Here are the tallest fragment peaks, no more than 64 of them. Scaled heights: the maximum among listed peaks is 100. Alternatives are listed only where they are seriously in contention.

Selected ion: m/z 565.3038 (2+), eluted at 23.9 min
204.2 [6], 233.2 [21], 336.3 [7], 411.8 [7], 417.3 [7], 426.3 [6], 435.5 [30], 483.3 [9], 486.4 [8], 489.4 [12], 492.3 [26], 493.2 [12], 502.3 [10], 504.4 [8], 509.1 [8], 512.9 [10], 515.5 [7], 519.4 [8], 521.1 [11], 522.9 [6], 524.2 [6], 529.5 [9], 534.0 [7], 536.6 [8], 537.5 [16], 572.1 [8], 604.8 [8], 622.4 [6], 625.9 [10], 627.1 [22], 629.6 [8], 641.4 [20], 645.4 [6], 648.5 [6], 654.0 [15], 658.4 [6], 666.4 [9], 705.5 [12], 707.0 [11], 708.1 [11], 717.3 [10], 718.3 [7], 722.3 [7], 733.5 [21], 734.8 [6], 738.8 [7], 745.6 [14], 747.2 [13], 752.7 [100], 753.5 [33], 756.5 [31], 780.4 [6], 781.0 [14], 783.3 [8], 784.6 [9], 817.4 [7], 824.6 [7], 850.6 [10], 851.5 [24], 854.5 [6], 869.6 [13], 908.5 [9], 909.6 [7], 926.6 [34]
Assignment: FILDHGKDGK
Match probability: 99%
Calculated monoisotopic mass: 1128.5928 Da; Precursor error: +0.3 ppm; Explained intensity: 26%; Observed mass: 1128.593 Da; Cleavage: one end was not made by the enzyme; Order taken from the database: F1-I2, G6-D8, G9-K10
Ion assignments: 204.2 y2, 233.2 a2, 435.5 y8^2, 486.4 y5-H2O, 489.4 b4, 504.4 y5, 641.4 y6, 756.5 y7, 851.5 y8-H2O, 869.6 y8, 908.5 b8-H2O, 926.6 b8

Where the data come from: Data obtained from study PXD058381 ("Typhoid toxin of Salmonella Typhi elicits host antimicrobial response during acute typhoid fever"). Sample species: Homo sapiens. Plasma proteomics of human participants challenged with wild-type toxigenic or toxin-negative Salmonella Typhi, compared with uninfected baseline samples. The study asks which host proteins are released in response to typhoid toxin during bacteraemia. The sample: material: blood plasma, immunodepleted of 14 abundant proteins. Digestion protease: trypsin. Acquired on LTQ Orbitrap Elite with CID. Fragment m/z values are accurate only to about 0.5.